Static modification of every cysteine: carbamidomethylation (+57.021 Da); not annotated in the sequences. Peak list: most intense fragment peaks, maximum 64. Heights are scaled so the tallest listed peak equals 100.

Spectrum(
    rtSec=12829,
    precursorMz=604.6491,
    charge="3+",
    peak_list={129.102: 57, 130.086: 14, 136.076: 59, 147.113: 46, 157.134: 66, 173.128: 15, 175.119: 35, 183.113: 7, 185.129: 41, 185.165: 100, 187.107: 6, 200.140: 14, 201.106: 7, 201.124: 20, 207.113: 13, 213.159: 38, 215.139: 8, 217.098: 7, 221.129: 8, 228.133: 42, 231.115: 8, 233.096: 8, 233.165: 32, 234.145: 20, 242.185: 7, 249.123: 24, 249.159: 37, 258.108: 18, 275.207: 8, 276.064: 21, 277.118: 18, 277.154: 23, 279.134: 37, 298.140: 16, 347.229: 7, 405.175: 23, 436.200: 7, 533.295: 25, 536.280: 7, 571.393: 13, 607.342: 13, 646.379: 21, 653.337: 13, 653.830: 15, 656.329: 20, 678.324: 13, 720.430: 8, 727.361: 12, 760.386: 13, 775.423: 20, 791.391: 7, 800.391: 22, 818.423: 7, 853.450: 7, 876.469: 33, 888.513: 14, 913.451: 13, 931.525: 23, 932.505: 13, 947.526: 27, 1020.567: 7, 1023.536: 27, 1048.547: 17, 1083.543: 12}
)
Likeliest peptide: IVFEQFCGTDNLLKK
Estimated confidence: 0.90
PTMs: only the fixed ones | Precursor mass error: -1.8 ppm | Cleavages seen: 5 of 14 | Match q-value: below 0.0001 | From protein: G protein-coupled receptor kinase (TRIADDRAFT_28308, B3S3B4) | Residues: 65-79 | Residues the ladder does not order: I1-V2, F3-F6, G8-L13
Marked peaks: y1-H2O 129.102, y1-NH3 130.086, y1 147.113, a2 185.165, b2 213.159, y2 275.207, int(FEQ) 405.175, y11-H2O(2+) 653.337, y11-NH3(2+) 653.830, y13-H2O(2+) 791.391, y13(2+) 800.391, y8 888.513, y9 1048.547

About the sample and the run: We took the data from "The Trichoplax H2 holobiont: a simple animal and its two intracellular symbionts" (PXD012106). Material from Trichoplax sp. H2 was analysed. Conditions of this sample: material: whole animals. The digestion used trypsin. The fragmentation method was HCD, and the measurements were made on Q Exactive.